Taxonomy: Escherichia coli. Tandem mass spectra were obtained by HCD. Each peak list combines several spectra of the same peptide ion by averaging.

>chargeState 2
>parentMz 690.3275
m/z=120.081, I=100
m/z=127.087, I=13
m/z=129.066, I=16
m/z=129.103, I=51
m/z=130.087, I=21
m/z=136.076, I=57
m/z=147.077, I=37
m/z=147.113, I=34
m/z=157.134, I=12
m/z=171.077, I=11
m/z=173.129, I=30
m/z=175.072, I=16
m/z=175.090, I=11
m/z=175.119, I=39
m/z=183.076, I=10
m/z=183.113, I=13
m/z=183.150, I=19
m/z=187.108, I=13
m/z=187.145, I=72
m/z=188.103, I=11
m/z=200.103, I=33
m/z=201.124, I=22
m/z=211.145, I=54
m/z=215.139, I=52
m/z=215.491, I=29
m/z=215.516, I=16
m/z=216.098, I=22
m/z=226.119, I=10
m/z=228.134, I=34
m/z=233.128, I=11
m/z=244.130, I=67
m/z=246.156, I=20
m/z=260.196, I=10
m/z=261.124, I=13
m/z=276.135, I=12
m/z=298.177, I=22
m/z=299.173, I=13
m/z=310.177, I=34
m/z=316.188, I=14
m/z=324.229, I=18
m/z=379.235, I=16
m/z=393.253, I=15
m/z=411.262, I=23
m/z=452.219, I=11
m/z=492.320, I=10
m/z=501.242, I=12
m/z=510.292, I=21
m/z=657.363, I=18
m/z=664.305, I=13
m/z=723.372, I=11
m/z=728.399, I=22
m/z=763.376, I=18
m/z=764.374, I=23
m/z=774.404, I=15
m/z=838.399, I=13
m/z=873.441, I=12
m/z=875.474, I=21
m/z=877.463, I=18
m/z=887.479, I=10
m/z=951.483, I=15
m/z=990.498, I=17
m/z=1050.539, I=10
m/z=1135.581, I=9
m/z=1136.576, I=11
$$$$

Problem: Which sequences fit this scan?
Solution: SSNTDFAFSLYK
Confidence: confident

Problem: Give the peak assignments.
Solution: 120.08 = F immonium; 129.10 = y(1)-H2O; 130.09 = y(1)-NH3; 136.08 = Y immonium; 147.08 = a(2); 147.11 = y(1); 175.07 = b(2); 310.18 = y(2); 510.29 = y(4); 657.36 = y(5); 728.40 = y(6); 875.47 = y(7); 990.50 = y(8)

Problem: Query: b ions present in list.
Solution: b2.